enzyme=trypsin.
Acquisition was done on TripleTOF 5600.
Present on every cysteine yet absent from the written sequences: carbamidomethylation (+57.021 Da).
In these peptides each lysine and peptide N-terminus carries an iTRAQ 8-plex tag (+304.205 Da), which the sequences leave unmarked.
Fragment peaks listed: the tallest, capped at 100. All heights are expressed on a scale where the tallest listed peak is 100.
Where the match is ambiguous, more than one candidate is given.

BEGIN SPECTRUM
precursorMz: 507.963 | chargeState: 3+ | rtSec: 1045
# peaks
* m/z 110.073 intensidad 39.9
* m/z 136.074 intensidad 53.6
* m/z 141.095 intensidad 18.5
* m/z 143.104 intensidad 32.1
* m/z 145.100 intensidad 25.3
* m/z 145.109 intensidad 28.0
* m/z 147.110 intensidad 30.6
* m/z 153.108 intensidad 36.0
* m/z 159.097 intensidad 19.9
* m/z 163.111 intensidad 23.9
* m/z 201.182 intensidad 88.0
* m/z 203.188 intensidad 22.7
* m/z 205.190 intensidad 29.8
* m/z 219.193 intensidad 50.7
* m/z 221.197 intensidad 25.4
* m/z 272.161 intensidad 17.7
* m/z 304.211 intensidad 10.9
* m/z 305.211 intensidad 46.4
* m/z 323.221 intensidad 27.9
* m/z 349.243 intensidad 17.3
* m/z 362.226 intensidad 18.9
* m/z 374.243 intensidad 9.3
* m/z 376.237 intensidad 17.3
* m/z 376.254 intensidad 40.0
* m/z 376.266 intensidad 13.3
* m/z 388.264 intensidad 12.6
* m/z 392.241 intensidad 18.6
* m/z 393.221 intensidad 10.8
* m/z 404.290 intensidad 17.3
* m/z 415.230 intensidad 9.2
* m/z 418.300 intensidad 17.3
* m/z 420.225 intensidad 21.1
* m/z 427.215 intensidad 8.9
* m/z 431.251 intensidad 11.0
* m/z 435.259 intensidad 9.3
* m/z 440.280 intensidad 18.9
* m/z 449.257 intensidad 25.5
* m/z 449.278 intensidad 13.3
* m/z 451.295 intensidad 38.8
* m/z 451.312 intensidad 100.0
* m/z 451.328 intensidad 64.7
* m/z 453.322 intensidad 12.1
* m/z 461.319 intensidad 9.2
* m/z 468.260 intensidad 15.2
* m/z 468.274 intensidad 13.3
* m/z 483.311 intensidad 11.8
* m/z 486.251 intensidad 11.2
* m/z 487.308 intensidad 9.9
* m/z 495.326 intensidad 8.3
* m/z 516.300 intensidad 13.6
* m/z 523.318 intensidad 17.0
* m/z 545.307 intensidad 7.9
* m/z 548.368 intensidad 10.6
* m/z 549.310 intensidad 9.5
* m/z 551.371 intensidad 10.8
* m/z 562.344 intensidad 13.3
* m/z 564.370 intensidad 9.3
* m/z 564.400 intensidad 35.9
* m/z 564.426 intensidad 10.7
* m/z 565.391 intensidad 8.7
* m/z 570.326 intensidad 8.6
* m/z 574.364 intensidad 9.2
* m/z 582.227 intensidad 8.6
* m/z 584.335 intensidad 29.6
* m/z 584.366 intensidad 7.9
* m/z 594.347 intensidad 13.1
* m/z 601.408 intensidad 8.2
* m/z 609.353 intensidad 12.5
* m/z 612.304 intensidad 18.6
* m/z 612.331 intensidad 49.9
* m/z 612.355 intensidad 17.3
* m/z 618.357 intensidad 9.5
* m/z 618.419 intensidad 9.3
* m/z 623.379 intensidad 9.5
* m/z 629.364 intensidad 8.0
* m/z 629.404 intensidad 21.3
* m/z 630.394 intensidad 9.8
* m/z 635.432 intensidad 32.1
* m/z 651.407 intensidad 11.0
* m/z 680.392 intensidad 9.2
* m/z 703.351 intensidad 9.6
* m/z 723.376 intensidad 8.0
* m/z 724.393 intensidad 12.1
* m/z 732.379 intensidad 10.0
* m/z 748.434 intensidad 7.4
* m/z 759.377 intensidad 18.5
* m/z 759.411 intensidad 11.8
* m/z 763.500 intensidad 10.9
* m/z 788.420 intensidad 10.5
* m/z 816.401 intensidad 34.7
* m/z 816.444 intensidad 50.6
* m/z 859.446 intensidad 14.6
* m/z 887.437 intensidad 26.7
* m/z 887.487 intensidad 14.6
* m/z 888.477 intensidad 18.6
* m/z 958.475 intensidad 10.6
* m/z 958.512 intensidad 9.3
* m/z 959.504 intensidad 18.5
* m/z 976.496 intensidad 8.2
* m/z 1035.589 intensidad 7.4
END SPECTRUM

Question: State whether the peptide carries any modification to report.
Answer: No, none.

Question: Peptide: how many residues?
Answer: 9 amino acid residues.

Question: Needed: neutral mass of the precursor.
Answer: 1520.867 Da, calculated as (m/z − 1.00728) × 3.

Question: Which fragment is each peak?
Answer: 136.074 (imm(Y)), 305.211 (whole tag), 392.241 (b1), 431.251 (b2-H2O), 449.257 (b2), 451.312 (y1), 564.400 (y2), 584.335 (a3), 612.331 (b3), 618.419 (y3-NH3), 635.432 (y3), 759.411 (b4), 763.500 (y5), 788.420 (a5), 816.401 (b5), 887.437 (b6), 958.475 (b7)

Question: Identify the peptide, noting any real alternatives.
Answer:
* SGYFGAAIK (99%)

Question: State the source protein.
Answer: Xyloglucan endotransglucosylase/hydrolase (Ahy_B08g094019, A0A444Y7S6), residues 91 to 99; it is shared, with other genes numbering 1.